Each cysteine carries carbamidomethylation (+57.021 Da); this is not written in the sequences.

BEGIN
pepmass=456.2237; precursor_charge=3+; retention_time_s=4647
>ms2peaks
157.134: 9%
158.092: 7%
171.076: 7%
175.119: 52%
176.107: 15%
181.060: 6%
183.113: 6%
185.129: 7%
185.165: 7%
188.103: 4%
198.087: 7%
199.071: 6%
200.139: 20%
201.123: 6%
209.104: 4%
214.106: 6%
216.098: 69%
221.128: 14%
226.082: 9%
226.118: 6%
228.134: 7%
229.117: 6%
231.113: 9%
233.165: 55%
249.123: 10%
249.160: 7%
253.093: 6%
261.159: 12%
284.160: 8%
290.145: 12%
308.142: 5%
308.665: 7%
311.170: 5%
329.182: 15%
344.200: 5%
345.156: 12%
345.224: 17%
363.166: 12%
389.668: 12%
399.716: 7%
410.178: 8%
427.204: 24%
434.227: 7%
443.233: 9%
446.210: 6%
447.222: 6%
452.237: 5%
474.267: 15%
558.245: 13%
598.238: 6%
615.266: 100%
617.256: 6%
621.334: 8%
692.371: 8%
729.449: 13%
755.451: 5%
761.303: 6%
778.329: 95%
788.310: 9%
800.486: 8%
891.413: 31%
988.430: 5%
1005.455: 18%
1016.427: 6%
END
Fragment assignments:
175.119	y1 +R
290.145	y2 +D
427.204	y3 +H
214.106	y3(2+)
558.245	y4 +M
615.266	y5 +G
778.329	y6 +Y
389.668	y6(2+)
891.413	y7 +L
446.210	y7(2+)
1005.455	y8 +N
261.159	b2 +IF
158.092	y1-NH3
410.178	y3-NH3
598.238	y5-NH3
761.303	y6-NH3
988.430	y8-NH3
344.200	b3-H2O
233.165	a2
188.103	TN-CO internal
198.087	TN-H2O internal
200.139	NL-CO internal
216.098	TN internal
221.128	FT-CO internal
228.134	NL internal
231.113	FT-H2O internal
249.123	FT internal
253.093	HD internal
311.170	TNL-H2O internal
329.182	TNL internal
345.156	FTN-H2O internal
363.166	FTN internal
Sequences that fit:
  IFTNLYGMHDR, high, 99%
Mods: none
Molecular formula: C61H91N17O17S
Theoretical neutral mass: 1365.6500 Da
Bond coverage: 9 of 10
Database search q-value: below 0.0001
Protein match: NADH-quinone oxidoreductase subunit F (nuoF, Q5LPS2)
Position in protein: 8-18
Probably co-isolated: HLVHEVTSPQAFEGLR (4+), giving y3 345.224, y4 474.267, y5 621.334, y6 692.371

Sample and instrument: The study covers Alteromonas macleodii and Ruegeria pomeroyi DSS-3. Proteolysis was carried out with trypsin. Instrument of acquisition: Orbitrap Fusion.